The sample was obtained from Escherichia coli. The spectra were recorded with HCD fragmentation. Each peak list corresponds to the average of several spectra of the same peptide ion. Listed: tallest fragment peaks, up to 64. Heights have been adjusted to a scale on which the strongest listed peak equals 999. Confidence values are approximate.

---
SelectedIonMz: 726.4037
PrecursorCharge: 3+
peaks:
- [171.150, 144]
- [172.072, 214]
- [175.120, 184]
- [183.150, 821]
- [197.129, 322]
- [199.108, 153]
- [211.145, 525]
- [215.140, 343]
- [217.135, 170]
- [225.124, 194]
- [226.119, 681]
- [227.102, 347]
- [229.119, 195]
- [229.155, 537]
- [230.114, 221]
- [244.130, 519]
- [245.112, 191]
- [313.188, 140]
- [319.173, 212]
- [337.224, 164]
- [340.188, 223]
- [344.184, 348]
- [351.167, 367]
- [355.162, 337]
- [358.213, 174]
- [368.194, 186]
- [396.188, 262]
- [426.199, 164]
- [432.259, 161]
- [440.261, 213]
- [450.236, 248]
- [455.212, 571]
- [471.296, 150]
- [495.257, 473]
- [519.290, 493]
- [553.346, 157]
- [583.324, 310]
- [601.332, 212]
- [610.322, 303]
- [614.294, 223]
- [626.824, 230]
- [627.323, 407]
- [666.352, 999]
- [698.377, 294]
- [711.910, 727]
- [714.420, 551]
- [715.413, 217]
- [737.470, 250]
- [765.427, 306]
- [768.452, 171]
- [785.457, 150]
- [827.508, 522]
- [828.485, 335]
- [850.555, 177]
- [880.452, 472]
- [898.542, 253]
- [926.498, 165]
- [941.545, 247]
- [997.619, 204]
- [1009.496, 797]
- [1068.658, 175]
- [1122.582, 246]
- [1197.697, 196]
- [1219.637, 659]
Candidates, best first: {"QIGN[Deamidated]VELPQEAFLAILHVGK": 0.90}
Mods: deamidation on N4 | Intensity explained: 16% | Source protein: Elongation factor 4 (lepA, P60785) | Location: 577-596 | Species: Escherichia coli | Order taken from the database: Q1-E6, P8-Q9, A14-I15, H17-K20
Fragment assignments: {"711.910": "y13^2", "495.257": "b5-18", "396.188": "b4-18", "737.470": "y7", "440.261": "y4", "997.619": "y9", "1197.697": "y11", "225.124": "b2-17", "850.555": "y8", "1068.658": "y10", "768.452": "y14^2", "553.346": "y5"}